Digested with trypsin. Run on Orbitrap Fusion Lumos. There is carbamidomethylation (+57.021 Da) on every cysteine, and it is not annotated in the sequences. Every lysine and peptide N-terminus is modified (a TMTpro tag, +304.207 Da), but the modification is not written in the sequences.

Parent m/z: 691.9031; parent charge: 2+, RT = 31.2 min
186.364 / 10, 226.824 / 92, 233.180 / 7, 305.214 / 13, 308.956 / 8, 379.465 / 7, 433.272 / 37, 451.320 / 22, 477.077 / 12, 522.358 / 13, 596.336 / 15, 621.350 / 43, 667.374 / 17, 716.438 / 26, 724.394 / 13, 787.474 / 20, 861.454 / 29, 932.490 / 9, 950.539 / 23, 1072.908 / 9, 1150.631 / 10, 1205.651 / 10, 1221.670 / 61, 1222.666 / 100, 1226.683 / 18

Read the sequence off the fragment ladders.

Precursor at m/z 691.9031 and 2+, hence neutral mass 1381.792 Da.

Starting from water plus a proton (19.018), the y series reads from the C-terminus:
y1 451.320: +432.302 = K(+304.21)
y2 522.358: +71.038 = A
y4 716.438: +194.080 = a gap (could be G + H, in either order)
y5 787.474: +71.036 = A
y6 950.539: +163.065 = Y
Difference between MH+ and the last y ion: 432.26 = Q with the terminal +304.21

Reading from the N-terminal end, the b series starts at a proton (1.007):
b1 433.272: +432.265 = Q with the terminal +304.21
b2 596.336: +163.064 = Y
b3 667.374: +71.038 = A
b4 724.394: +57.020 = G
b5 861.454: +137.060 = H
b6 932.490: +71.036 = A
End of the b ladder to MH+ - H2O: 432.30 = K(+304.21)

Match: QYAGHAK, calculated mass 1381.796 Da.

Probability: 99%
What each peak is: 305.214 is whole tag; 433.272 is b1; 451.320 is y1; 522.358 is y2; 596.336 is b2; 667.374 is b3; 716.438 is y4; 724.394 is b4; 787.474 is y5; 861.454 is b5; 932.490 is b6; 950.539 is y6